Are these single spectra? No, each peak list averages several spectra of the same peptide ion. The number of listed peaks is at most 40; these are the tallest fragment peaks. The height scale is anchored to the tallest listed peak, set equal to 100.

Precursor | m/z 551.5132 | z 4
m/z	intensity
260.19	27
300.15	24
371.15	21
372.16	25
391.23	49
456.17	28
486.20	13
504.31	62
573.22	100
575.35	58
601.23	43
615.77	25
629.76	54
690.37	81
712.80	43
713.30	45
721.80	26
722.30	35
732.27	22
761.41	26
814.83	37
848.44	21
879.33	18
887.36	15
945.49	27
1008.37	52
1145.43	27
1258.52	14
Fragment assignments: 260.19 is y2 +LK | 391.23 is y3 +M | 504.31 is y4 +L | 575.35 is y5 +A | 690.37 is y6 +D | 761.41 is y7 +A | 848.44 is y8 +S | 945.49 is y9 +P | 372.16 is b3 +SFH | 486.20 is b5 +GG | 601.23 is b6 +D | 732.27 is b7 +M | 879.33 is b8 +F | 1008.37 is b9 +E | 1145.43 is b10 +H | 573.22 is b10 2+ | 1258.52 is b11 +I | 629.76 is b11 2+ | 721.80 is b13 2+ +PS | 814.83 is b15 2+ +AD | 712.80 is b13-H2O 2+ | 300.15 is int. DAL | 371.15 is int. PSAD | 713.30 is b13-H2O 2+ 13C | 722.30 is b13 2+ 13C
Proposed sequence: SFHGGDMFEHIPSADALMLK (99%)
Modifications: none; Explained intensity: 93%; Backbone bonds with an ion: 15 of 19; Source protein: TRIBOA-glucoside O-methyltransferase BX7 (BX7, B1P123); Taxon: Zea mays; Stretches of unproven order: S1-H3, L19-K20

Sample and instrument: The biological material was derived from Zea mays. MS2 fragmentation method: CID.